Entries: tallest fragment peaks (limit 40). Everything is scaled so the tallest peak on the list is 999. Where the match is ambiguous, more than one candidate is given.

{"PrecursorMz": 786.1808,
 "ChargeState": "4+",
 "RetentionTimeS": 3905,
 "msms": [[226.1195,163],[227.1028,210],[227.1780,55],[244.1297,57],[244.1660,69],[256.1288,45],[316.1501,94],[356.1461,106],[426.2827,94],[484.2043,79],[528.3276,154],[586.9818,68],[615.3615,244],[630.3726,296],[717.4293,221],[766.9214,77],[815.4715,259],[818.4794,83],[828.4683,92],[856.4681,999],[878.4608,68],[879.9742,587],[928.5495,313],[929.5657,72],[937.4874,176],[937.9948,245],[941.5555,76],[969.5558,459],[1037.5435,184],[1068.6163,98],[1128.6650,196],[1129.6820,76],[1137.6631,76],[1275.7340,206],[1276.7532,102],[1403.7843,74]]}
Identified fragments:
244.1660 y_2
528.3276 y_5
615.3615 y_6
815.4715 y_8
928.5495 y_9
1128.6650 y_11
1275.7340 y_12
1403.7843 y_13
766.9214 y_14 2+
879.9742 y_16 2+
586.9818 y_16 3+
937.4874 y_17 2+
1037.5435 y_19 2+
426.2827 b_4
630.3726 b_6
856.4681 b_8
969.5558 b_9
1068.6163 b_10
1137.6631 b_11-H2O
828.4683 a_8
941.5555 a_9
227.1028 int(PE)
316.1501 int(SLD)
356.1461 int(PEE)
484.2043 int(PEEQ)
937.9948 y_17 2+ iso1
Interpretation: ARVVFGPELVSLDPEEQFTVLSLSAGRPK (99%)
Chemical formula: C142H229N37O43
Calculated mass: 3140.6870 Da
Share of listed intensity explained: 85%
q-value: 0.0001
From protein: Major vault protein (Mvp, Q9EQK5)
Residues: 478-506
Residues the ladder does not order: A1-V4, F5-G6, P7-E8, S11-L12, P14-E15, T19-V20, S22-L23, A25-R27, P28-K29

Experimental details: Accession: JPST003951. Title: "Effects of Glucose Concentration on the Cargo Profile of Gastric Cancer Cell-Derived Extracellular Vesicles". Organism of origin: Mus musculus. The study asks how glucose availability shapes the cargo of extracellular vesicles released by gastric cancer cells. GAN-KP mouse gastric cancer cells were cultured in normal glucose, high glucose or long-term high glucose (a model of chronic diabetes), and EVs from the conditioned media were profiled by proteomics and transcriptomics. Recorded for this sample: strain: GAN-KP gastric cancer cells; material: extracellular vesicles from conditioned medium. Proteins were proteolysed with trypsin. The instrument in this experiment was Q Exactive.